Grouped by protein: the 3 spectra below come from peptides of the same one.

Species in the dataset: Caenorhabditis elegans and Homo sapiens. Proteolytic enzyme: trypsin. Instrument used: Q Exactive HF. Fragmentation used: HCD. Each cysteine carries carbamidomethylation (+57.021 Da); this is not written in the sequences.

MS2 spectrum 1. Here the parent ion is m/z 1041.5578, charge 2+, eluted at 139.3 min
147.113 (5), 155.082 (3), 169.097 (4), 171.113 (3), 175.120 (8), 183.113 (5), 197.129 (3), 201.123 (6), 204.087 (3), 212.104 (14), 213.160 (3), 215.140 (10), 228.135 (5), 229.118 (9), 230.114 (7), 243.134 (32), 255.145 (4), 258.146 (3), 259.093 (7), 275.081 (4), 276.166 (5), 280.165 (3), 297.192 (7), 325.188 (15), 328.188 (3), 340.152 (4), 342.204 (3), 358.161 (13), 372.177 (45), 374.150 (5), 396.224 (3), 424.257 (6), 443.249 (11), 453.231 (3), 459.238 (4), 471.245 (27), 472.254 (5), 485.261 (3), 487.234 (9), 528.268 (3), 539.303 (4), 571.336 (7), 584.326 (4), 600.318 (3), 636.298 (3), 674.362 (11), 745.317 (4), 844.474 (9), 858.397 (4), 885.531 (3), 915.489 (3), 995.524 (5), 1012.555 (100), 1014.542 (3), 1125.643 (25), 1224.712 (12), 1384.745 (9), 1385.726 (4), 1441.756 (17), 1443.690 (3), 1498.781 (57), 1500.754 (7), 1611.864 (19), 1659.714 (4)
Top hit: IEEVIGGCVLPAGLGQNVTR
Match probability: 99%
Labelled peaks: y10 1012.555, y15 1498.781, b3 372.177, b2 243.134, b4 471.245, y11 1125.643, y16 1611.864, y14 1441.756, internal-EEV 358.161, y12 1224.712, y6 674.362, a4 443.249, a2 215.140, y13 1384.745, y8 844.474, internal-EV 229.118, y1 175.120, internal-EE 259.093, internal-VT 201.123, y10-NH3 995.524, internal-VT-H2O 183.113, y2 276.166, internal-GGCV 374.150, y4-NH3 472.254, internal-IGG 228.135, internal-PA 169.097, internal-EEV-H2O 340.152, b8 858.397, internal-GGC 275.081, b5 584.326, internal-VI 213.160, internal-EVI 342.204, b4-H2O 453.231, internal-IG 171.113, y5-NH3 600.318, internal-PAGLG 396.224, y9 915.489

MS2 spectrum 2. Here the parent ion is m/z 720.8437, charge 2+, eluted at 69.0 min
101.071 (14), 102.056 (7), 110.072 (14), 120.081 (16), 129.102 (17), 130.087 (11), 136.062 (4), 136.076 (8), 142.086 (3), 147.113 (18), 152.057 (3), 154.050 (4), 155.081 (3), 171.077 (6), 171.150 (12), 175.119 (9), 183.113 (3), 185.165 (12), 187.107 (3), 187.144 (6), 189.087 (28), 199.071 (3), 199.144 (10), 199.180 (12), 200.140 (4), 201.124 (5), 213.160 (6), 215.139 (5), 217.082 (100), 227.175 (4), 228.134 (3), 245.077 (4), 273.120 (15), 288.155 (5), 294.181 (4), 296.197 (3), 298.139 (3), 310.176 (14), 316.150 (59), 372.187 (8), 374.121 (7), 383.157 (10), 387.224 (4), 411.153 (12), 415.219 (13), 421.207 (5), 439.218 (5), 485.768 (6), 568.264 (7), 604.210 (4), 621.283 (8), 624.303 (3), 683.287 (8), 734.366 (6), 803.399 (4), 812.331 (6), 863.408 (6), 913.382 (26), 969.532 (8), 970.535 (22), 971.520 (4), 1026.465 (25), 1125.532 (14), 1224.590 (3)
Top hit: SEVVITEDEEYK
Match probability: 99%
Labelled peaks: b2 217.082, b3 316.150, a2 189.087, y7 913.382, y8 1026.465, y1 147.113, y1-H2O 129.102, y2 310.176, y9 1125.532, b4 415.219, internal-VI-CO 185.165, internal-VV-CO 171.150, y1-NH3 130.087, internal-VV 199.144, y5 683.287, Y immonium 136.076, y4 568.264, internal-EDE 374.121, E immonium 102.056, internal-IT-CO 187.144, internal-VI 213.160, y6 812.331, internal-IT 215.139, y3 439.218, a3 288.155, y3-H2O 421.207, a4 387.224, internal-ED 245.077, b2-H2O 199.071, b3-H2O 298.139, y10 1224.590

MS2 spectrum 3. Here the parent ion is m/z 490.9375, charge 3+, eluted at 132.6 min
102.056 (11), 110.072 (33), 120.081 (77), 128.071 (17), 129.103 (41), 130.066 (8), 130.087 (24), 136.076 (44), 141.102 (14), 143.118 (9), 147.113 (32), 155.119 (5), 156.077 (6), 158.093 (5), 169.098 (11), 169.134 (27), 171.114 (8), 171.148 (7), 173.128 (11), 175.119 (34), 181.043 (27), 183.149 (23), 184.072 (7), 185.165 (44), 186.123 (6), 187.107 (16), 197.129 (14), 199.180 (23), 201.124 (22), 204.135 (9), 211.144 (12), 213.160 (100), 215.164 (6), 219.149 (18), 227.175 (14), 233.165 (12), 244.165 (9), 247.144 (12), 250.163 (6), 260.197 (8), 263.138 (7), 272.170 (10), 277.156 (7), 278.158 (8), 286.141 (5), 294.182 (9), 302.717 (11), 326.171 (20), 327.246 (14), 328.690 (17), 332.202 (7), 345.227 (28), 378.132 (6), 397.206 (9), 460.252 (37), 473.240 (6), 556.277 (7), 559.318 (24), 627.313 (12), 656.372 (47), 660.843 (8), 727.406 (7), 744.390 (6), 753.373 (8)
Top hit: APIDFTVAPVDAVR
Match probability: 99%
Labelled peaks: F immonium 120.081, y6 656.372, y4 460.252, y1 175.119, y3 345.227, y5 559.318, internal-PID 326.171, y6++ 328.690, a2 141.102, b6-H2O 627.313, b2 169.098, b4 397.206, y7 727.406, internal-PIDF 473.240, b7 744.390, internal-VDA 286.141, y1-NH3 158.093

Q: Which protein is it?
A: Acetyl-CoA C-acetyltransferase (CELE_T02G5.7, Q22101, Caenorhabditis elegans).

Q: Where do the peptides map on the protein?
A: IEEVIGGCVLPAGLGQNVTR (50-69), SEVVITEDEEYK (209-220), APIDFTVAPVDAVR (284-297).

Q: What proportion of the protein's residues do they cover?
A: They account for 46 of the protein's 390 residues (12%).